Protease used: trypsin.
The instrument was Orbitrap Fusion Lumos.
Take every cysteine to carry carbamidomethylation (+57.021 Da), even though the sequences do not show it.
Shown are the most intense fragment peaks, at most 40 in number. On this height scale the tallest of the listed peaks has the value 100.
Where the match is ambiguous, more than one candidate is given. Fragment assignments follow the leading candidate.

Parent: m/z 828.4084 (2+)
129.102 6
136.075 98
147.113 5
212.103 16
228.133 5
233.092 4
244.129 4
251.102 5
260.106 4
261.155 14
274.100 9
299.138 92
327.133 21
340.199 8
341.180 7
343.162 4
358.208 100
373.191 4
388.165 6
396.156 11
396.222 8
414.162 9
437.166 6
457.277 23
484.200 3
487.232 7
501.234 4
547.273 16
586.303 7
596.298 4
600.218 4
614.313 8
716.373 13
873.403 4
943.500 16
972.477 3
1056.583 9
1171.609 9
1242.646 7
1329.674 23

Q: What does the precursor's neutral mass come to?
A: 1654.802 Da, calculated as (m/z − 1.00728) × 2.

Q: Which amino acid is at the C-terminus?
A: K, that is, lysine.

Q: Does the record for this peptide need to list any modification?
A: No reportable modification.

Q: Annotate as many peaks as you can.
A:
m/z 147.11: y_1
m/z 261.16: y_2
m/z 358.21: y_3
m/z 457.28: y_4
m/z 716.37: y_6
m/z 943.50: y_8
m/z 1056.58: y_9
m/z 1171.61: y_10
m/z 586.30: y_10++
m/z 1242.65: y_11
m/z 1329.67: y_12
m/z 327.13: b_2
m/z 414.16: b_3
m/z 129.10: y_1-H2O
m/z 244.13: y_2-NH3
m/z 340.20: y_3-H2O
m/z 341.18: y_3-NH3
m/z 396.16: b_3-H2O
m/z 299.14: a_2
m/z 212.10: int PN
m/z 228.13: int IN
m/z 233.09: int YS-H2O
m/z 251.10: int YS
m/z 260.11: int CV
m/z 274.10: int SAD
m/z 343.16: int DIN
m/z 373.19: int LCV
m/z 388.17: int NLC
m/z 437.17: int YSAD
m/z 487.23: int NLCV
m/z 136.08: imm(Y)

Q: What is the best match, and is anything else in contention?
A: YYSADINLCVVPNK 99%

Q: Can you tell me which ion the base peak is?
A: Peak m/z 358.208 -> y_3: the last 3 residues (PNK), charge 1+.

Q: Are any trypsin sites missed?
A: Missed cleavages: none.